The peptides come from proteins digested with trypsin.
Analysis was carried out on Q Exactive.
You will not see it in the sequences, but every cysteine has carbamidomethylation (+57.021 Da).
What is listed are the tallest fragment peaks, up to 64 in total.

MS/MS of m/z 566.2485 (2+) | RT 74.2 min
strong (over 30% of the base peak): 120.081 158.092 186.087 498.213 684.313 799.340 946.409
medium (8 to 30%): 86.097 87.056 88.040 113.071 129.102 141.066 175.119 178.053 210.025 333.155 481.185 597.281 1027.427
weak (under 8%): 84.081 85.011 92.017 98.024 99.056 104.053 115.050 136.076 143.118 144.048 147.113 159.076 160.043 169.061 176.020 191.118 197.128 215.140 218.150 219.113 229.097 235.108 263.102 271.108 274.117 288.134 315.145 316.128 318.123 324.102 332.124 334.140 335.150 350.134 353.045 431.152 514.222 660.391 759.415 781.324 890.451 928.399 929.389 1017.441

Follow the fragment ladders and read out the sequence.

Neutral mass 1130.482 Da (precursor m/z 566.2485, 2+).

y ions: C-terminus first, starting mass water plus a proton (19.018):
y1 175.119: +156.101 = R
y2 335.150: +160.031 = C(+57.02)
y3 498.213: +163.063 = Y
y4 597.281: +99.068 = V
y5 684.313: +87.032 = S
y6 799.340: +115.027 = D
y7 946.409: +147.069 = F
y8 1017.441: +71.032 = A
The whole peptide (MH+) lies 114.05 above the last y ion, matching N

b series, read from the N-terminus, starting from a proton (1.007):
b2 186.087: +185.080 = tentatively A + N, or G + Q, order unknown
b3 333.155: +147.068 = F

Record: peptide NAFDSVYCR, matched; mass 1130.481 Da, calculated.

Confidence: 99%
Ion assignments: a1 (87.06) | imm. D (88.04) | imm. F (120.08) | imm. Y (136.08) | a2 (158.09) | b2-NH3 (169.06) | y1 (175.12) | b2 (186.09) | internal AF-CO (191.12) | internal AF (219.11) | internal FD-CO (235.11) | internal FD (263.10) | b3-H2O (315.15) | b3-NH3 (316.13) | y2-NH3 (318.12) | internal YC (324.10) | internal FDS-H2O (332.12) | b3 (333.16) | internal AFD (334.14) | y2 (335.15) | internal FDS (350.13) | b4-NH3 (431.15) | y3-NH3 (481.19) | y3 (498.21) | y4 (597.28) | y5 (684.31) | y6-H2O (781.32) | y6 (799.34) | y7-H2O (928.40) | y7-NH3 (929.39) | y7 (946.41) | y8 (1017.44)